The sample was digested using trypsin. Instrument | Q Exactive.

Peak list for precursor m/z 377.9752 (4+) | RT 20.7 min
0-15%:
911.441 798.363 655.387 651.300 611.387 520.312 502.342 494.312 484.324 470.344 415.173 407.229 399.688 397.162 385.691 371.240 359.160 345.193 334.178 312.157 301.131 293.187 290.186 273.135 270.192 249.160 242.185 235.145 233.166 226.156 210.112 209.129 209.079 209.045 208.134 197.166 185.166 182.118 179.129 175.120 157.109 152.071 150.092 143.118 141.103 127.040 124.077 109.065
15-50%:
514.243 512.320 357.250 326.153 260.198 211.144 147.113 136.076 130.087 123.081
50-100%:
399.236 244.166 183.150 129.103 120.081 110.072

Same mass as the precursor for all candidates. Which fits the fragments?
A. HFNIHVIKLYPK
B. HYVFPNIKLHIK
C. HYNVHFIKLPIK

Answer: C (HYNVHFIKLPIK). Tally of matched b and y ions: 4 for A, 3 for B and 11 for C.

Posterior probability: 99%
Fragment annotation:
110.072 → imm H
120.081 → imm F
129.103 → y1-H2O+
130.087 → y1-NH3+
136.076 → imm Y
147.113 → y1+
179.129 → y3++
183.150 → internal-LP-CO
211.144 → internal-LP
242.185 → y2-H2O+
260.198 → y2+
273.135 → a2+
301.131 → b2+
326.153 → b5++
357.250 → y3+
397.162 → b3-H2O+
399.688 → b6++
415.173 → b3+
502.342 → internal-FIKL
514.243 → b4+
651.300 → b5+
798.363 → b6+
Probable co-eluting peptide: RIEIVLYPK, charge 3, m/z 377.57; its peaks: y2+ 244.166, b2+ 270.192, b3+ 399.236, y3+ 407.229, b4+ 512.320, y4+ 520.312, b5+ 611.387